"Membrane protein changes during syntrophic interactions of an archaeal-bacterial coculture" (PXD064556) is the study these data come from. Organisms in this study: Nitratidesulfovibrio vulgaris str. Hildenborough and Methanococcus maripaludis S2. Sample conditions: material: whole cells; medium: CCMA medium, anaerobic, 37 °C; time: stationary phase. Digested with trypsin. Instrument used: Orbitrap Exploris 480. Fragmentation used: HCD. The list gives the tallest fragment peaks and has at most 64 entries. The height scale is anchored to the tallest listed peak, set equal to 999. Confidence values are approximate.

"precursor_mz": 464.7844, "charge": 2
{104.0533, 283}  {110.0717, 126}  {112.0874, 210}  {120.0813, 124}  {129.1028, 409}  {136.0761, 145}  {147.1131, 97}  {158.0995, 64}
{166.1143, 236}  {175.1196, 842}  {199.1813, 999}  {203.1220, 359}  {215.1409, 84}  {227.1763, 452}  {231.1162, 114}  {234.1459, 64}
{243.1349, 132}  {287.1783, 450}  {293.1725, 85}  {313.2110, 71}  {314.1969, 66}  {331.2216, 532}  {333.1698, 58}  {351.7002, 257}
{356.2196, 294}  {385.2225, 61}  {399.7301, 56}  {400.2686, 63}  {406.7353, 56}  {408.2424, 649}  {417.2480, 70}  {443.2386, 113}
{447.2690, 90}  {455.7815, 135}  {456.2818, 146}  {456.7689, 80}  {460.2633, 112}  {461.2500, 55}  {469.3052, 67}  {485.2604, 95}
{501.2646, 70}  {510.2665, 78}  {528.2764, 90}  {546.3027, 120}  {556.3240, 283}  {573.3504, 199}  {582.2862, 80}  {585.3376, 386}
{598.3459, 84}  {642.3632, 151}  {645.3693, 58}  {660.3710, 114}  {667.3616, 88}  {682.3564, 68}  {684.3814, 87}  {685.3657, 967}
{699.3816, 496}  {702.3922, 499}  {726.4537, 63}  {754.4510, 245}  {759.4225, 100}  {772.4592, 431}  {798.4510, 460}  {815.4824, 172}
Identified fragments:
- a2, 199.1813
- y5-NH3, 685.3657
- y1, 175.1196
- y6 2+, 408.2424
- y2, 331.2216
- y5, 702.3922
- y6-NH3, 798.4510
- b2, 227.1763
- y4 2+, 287.1783
- b3, 356.2196
- y4-NH3, 556.3240
- y5 2+, 351.7002
- b6, 754.4510
- immonium R-NH3, 112.0874
- y4, 573.3504
- y6, 815.4824
- p-H2O 2+ isotope, 456.2818
- p-H2O 2+, 455.7815
- int LE, 243.1349
- y3-NH3, 443.2386
- y3, 460.2633
- int LELE, 485.2604
- int ELER, 528.2764
- y5-H2O, 684.3814
- int LE-CO, 215.1409
- b5, 598.3459
- y2-H2O, 313.2110
- b4, 469.3052
- y2-NH3, 314.1969
- a6, 726.4537
- y6-NH3 2+, 399.7301
Likeliest peptide: LLELERR
How sure: low
Not ruled out: LIEIERR (low)
Mass alone cannot separate the I and L versions.
Precursor neutral mass: 927.554 Da